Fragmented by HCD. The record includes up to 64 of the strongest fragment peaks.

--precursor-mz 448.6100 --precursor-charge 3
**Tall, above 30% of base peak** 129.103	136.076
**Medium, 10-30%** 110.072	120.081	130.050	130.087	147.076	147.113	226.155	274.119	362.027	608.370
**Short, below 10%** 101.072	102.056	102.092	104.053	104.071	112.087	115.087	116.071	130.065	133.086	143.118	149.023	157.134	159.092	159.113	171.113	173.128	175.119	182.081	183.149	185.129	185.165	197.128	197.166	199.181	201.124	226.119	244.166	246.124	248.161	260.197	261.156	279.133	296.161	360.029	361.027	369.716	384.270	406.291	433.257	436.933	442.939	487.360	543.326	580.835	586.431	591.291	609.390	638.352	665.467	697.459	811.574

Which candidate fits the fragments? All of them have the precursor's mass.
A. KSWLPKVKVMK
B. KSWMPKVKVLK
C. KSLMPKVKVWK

Final answer: B, KSWMPKVKVLK. The counts of b and y ions that match are 2 for A, 7 for B and 2 for C.

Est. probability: 90%
Annotated peaks: 129.10 = y1-H2O, 147.11 = y1, 130.09 = y1-NH3, 608.37 = y10++, 811.57 = y7, 442.94 = parent-NH3+++, 159.09 = imm W, 586.43 = y5, 406.29 = y7++, 260.20 = y2, 487.36 = y4, 104.05 = imm M